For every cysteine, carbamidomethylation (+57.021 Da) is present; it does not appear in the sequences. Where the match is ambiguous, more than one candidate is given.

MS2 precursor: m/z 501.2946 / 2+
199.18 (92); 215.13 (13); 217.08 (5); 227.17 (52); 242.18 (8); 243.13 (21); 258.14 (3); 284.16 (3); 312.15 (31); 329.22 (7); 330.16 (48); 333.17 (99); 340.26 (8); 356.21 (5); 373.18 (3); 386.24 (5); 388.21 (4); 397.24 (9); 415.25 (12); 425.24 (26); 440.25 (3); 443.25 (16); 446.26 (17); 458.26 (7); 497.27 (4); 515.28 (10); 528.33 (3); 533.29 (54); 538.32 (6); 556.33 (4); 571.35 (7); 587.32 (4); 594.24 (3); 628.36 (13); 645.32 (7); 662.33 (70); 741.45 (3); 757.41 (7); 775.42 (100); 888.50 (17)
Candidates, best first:
1) LLLESIKGE [confident]
Elemental formula: C45H80N10O15
Calculated monoisotopic mass: 1000.5805 Da
Precursor error: -5.8 ppm
Matched intensity: 84%
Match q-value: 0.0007
Protein's organism: Pseudomonas phage
Precursor neutral mass: 1000.575 Da
Stretches of unproven order: K7-E9
Assigned peaks:
333.17,y3
446.26,y4
533.29,y5
662.33,y6
775.42,y7
388.21,y7^2
888.50,y8
227.17,b2
340.26,b3
556.33,b5
515.28,y5-H2O
258.14,y5-H2O^2
757.41,y7-H2O
538.32,b5-H2O
199.18,a2
243.13,int(LE)
312.15,int(LES-H2O)
329.22,int(SIK)
330.16,int(LES)
356.21,int(LLE)
386.24,int(SIKG)
443.25,int(LLES)
458.26,int(ESIK)

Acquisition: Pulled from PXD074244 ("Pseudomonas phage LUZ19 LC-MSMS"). Sample: Pseudomonas phage LUZ19. Digested with trypsin. Spectra from impact II.